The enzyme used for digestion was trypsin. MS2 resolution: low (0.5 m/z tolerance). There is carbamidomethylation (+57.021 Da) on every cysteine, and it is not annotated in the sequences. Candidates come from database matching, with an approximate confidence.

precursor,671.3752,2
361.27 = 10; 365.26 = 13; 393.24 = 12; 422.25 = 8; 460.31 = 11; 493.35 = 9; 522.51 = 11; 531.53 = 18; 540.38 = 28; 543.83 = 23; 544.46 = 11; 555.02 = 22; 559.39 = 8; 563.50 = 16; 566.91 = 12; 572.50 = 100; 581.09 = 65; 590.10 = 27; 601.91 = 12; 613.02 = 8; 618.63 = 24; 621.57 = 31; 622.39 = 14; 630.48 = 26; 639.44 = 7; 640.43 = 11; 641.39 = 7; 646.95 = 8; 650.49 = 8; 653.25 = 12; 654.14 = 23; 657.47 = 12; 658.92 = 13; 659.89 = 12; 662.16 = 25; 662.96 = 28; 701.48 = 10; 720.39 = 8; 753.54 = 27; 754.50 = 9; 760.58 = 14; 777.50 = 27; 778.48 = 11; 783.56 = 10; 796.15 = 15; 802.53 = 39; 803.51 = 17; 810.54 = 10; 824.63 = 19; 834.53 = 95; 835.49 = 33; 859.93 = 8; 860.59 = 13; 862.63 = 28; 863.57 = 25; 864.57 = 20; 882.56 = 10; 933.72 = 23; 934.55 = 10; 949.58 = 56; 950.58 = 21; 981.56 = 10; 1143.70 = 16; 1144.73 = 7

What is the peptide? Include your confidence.
VVGHFTQIVWR (confident)

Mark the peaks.
  361.27 y2
  365.26 a4
  393.24 b4
  460.31 y3
  540.38 b5
  543.83 y8++
  572.50 y9++
  613.02 y10-H2O++
  701.48 y5
  802.53 y6
  803.51 y6 isotope
  882.56 b8
  949.58 y7
  950.58 y7 isotope
  981.56 b9
  1143.70 y9
  1144.73 y9 isotope